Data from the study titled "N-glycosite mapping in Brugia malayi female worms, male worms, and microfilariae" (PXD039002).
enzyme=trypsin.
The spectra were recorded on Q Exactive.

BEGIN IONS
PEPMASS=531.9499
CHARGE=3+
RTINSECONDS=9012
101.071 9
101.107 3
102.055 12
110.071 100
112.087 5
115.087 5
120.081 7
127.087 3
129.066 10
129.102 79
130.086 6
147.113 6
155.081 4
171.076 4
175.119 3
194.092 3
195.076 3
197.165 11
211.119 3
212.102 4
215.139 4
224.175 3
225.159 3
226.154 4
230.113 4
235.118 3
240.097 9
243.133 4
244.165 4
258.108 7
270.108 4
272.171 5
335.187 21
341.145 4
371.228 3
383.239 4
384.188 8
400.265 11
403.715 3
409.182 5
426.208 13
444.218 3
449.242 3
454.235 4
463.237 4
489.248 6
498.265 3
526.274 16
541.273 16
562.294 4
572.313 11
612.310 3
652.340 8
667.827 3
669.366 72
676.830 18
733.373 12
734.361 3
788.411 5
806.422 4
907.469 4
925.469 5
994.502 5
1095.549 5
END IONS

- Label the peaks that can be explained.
  147.113 y1+ +K, 244.165 y2+ +P, 400.265 y3+ +R, 572.313 y5+ +GD, 669.366 y6+ +P, 335.187 y6++, 806.422 y7+ +H, 403.715 y7++, 907.469 y8+ +T, 454.235 y8++, 994.502 y9+ +S, 1095.549 y10+ +T, 612.310 y11++ +Q, 676.830 y12++ +E, 733.373 y13++ +I, 371.228 b3+ +KIE, 788.411 b7+, 925.469 b8+ +H, 463.237 b8++, 129.102 y1-H2O+, 130.086 y1-NH3+, 226.154 y2-H2O+, 383.239 y3-NH3+, 498.265 y4-NH3+, 652.340 y6-NH3+, 489.248 y9-NH3++, 667.827 y12-H2O++, 224.175 b2-H2O+, 225.159 b2-NH3+, 101.107 a1+, 526.274 prec-NH3+++, 127.087 int. PG-CO, 155.081 int. PG, 212.102 int. QT-H2O, 215.139 int. IE-CO, 230.113 int. QT, 235.118 int. HP, 240.097 int. EQ-H2O, 243.133 int. IE, 258.108 int. EQ, 270.108 int. PGD, 426.208 int. PGDR, 101.071 imm(Q), 102.055 imm(E), 110.071 imm(H), 112.087 imm(R-NH3)

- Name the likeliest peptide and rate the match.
  KIEQTSTHPGDRPK
Match confidence: 99%

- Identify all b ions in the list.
  b3, b7 and b8.

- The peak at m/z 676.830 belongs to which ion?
  m/z 676.830, ion y12++, the last 12 residues (EQTSTHPGDRPK), charge 2+.

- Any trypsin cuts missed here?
  1 missed, following K1.